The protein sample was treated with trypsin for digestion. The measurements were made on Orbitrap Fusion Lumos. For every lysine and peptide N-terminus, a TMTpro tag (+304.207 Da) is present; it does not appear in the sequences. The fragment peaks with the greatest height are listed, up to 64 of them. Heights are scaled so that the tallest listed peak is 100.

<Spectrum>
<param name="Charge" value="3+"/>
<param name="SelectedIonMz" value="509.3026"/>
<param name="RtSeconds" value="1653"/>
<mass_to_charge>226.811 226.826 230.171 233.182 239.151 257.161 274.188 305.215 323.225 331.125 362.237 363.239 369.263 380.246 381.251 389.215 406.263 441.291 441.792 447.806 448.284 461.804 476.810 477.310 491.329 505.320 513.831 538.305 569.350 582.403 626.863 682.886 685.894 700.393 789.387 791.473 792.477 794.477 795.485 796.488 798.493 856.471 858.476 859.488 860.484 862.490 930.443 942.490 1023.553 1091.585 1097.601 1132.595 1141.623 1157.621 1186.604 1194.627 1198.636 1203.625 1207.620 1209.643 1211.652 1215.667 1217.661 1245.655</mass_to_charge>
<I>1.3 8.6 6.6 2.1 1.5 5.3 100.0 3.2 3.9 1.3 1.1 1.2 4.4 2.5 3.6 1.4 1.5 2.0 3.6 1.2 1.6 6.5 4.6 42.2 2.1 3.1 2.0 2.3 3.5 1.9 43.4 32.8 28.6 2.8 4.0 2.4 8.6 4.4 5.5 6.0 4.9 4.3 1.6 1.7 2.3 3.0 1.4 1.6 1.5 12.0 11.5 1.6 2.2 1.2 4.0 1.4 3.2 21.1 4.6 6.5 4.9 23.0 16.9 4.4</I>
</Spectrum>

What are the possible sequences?
KGQSQDVR
Est. probability: 0.95

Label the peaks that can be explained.
  274.19 y2
  626.86 b6++
  461.80 b3++
  257.16 y2-NH3
  369.26 b1++
  789.39 y7
  569.35 b5++
  305.22 tag ion
  505.32 b4++
  389.22 y3
  331.13 internal SQD

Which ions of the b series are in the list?
b1, b3, b4, b5 and b6.

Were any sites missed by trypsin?
1, located after K1.

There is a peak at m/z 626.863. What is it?
m/z: 626.863 | Ion: b6++ | Description: the first 6 residues (KGQSQD), charge 2+